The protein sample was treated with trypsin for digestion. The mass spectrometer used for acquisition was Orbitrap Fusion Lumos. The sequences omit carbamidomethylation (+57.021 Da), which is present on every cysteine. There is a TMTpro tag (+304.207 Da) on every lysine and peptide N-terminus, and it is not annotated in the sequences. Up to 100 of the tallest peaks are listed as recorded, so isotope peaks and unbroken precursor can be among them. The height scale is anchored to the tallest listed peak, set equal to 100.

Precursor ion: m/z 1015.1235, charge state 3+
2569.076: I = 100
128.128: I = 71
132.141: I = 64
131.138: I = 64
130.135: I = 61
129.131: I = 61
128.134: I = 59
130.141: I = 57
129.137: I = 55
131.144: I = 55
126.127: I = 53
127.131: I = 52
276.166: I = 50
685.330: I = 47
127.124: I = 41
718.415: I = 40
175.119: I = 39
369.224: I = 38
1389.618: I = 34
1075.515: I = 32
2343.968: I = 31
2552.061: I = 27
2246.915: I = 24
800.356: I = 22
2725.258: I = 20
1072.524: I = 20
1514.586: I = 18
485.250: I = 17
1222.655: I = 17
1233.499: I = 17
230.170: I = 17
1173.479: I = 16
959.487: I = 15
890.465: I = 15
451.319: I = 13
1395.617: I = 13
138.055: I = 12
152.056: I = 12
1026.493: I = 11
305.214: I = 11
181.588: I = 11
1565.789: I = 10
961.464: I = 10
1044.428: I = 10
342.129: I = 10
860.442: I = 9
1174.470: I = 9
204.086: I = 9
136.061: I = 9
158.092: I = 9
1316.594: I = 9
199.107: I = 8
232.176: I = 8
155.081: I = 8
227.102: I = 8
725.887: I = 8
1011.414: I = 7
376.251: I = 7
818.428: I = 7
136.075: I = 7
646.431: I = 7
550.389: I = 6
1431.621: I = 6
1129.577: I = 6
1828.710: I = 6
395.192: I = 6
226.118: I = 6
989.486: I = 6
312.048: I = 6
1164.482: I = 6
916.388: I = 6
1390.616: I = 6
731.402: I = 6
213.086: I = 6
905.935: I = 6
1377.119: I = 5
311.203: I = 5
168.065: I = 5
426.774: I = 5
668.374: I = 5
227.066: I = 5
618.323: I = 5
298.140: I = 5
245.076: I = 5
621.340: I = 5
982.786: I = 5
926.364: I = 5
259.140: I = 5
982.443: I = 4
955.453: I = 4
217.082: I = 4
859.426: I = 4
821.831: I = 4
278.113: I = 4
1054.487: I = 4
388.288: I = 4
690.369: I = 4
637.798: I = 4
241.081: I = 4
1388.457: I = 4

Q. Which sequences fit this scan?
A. KDEGS(ph)DIDDEDM(ox)EELLNDTR
Match probability: 0.99

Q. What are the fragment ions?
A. 128.13 is tag reporter, 132.14 is tag reporter, 131.14 is tag reporter, 130.14 is tag reporter, 129.13 is tag reporter, 128.13 is tag reporter, 130.14 is tag reporter, 129.14 is tag reporter, 131.14 is tag reporter, 126.13 is tag reporter, 127.13 is tag reporter, 276.17 is y2, 127.12 is tag reporter, 175.12 is y1, 1072.52 is y9-64, 1222.66 is b6-98, 305.21 is whole tag, 1565.79 is b9-98, 860.44 is y7, 158.09 is y1-17, 1316.59 is y11-64, 725.89 is b8-98(2+), 1431.62 is y12-64, 989.49 is y8, 731.40 is y6, 426.77 is b2(2+), 668.37 is b7-98(2+), 618.32 is y5, 259.14 is y2-17

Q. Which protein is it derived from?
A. ATP-dependent RNA helicase DDX55 (Ddx55, Q6ZPL9), residues 540 to 559.